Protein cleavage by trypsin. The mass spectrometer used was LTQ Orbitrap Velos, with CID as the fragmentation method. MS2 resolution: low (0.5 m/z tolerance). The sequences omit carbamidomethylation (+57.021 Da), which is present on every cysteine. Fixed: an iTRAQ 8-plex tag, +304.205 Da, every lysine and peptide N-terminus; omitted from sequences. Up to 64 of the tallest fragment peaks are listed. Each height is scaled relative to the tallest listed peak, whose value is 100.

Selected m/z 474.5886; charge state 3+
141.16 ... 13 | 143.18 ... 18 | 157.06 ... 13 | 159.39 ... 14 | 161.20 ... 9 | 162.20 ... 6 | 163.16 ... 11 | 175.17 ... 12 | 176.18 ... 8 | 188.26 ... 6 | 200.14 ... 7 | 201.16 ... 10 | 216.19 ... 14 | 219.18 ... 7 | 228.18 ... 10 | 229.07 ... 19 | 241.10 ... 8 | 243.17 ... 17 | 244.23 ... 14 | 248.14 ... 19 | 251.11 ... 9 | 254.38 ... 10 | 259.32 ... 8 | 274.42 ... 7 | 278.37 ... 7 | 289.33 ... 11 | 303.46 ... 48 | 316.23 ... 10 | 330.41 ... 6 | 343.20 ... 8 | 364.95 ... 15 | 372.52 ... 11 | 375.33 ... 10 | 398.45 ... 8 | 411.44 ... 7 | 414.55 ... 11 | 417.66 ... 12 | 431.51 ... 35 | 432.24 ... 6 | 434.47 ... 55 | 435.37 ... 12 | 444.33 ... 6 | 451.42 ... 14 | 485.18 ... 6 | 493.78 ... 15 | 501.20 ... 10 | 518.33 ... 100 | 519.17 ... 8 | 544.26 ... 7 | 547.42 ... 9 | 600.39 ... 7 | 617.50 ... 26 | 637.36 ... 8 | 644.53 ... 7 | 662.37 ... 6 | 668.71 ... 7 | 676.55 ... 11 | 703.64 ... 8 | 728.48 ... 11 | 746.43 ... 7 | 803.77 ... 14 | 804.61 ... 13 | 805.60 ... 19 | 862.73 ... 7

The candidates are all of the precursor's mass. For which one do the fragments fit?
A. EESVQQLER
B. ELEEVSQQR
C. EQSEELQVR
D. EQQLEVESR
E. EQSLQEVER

B
In terms of matched b and y ions, the counts are 3 for A, 12 for B, 5 for C, 3 for D and 3 for E.

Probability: 99%
Fragment matches:
175.17 y(1)
303.46 y(2)
431.51 y(3)
434.47 b(1)
435.37 b(1) M+1
518.33 y(4)
519.17 y(4) M+1
547.42 b(2)
617.50 y(5)
676.55 b(3)
746.43 y(6)
805.60 b(4)